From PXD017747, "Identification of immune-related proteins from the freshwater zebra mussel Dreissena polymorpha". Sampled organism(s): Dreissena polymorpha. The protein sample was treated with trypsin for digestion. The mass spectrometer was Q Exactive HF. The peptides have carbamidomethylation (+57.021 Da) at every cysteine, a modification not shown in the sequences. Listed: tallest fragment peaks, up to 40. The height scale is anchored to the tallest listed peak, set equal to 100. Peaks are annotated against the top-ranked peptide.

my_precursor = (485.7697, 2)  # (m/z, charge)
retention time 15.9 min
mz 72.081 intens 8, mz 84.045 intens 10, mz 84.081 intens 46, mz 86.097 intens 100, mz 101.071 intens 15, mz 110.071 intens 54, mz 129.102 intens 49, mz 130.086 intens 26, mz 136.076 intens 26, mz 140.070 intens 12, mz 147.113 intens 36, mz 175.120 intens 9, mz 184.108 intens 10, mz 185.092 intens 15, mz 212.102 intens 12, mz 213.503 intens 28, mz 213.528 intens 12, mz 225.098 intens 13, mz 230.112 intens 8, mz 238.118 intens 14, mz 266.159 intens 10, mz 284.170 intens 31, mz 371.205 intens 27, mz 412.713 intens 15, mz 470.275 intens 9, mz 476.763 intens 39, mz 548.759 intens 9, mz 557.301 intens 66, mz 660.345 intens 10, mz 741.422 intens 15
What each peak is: immonium V = 72.081; immonium Q-NH3 = 84.045; immonium K-NH3 = 84.081; immonium L/I = 86.097; a1 = 101.071; immonium H = 110.071; y1-H2O = 129.102; y1-NH3 = 130.086; y1 = 147.113; b2-H2O = 212.102; int. SH = 225.098; b2 = 230.112; y2-H2O = 266.159; y2 = 284.170; y3 = 371.205; b8++ = 412.713; y4 = 470.275; prec-H2O++ = 476.763; y5 = 557.301; y7 = 741.422
Putative peptide: QTALSVSHK [99%]
PTMs: none; Formula: C41H71N13O14; Calculated mass: 969.5243 Da; Precursor mass error: +0.5 ppm; Order taken from the database: Q1-T2, A3-L4